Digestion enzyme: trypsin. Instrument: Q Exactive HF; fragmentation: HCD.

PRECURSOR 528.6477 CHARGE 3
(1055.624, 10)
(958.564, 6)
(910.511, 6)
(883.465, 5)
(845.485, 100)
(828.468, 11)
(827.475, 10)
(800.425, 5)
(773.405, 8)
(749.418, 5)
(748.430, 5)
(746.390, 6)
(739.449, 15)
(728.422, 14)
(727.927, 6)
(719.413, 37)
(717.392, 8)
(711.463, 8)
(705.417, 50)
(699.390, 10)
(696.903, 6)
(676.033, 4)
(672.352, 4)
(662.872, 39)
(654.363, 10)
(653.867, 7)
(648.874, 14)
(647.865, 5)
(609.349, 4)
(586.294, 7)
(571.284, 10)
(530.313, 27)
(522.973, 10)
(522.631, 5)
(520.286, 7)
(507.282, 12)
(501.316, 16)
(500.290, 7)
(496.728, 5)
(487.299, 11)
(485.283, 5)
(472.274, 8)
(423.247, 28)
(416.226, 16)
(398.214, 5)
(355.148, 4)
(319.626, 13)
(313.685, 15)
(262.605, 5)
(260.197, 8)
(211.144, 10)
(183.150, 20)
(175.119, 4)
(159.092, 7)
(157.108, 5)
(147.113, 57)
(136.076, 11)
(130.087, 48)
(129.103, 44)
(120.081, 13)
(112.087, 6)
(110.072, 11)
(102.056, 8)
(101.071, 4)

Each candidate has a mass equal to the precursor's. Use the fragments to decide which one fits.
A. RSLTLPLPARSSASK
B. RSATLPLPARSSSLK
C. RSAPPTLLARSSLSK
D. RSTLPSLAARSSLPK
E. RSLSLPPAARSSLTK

Pick B, RSATLPLPARSSSLK.

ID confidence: confident, 99%
Labelled peaks: 112.087 immonium R-NH3, 129.103 y1-H2O, 130.087 y1-NH3, 147.113 y1, 183.150 int LP-CO, 211.144 int LP, 260.197 y2, 313.685 b6++, 398.214 b4-H2O, 416.226 b4, 423.247 y8++, 522.973 p-NH3+++, 586.294 int PARSSS, 653.867 b13-H2O++, 654.363 b13-NH3++, 662.872 b13++, 705.417 y14-H2O++, 719.413 b14++, 739.449 b7, 748.430 y7, 827.475 y8-H2O, 845.485 y8, 958.564 y9, 1055.624 y10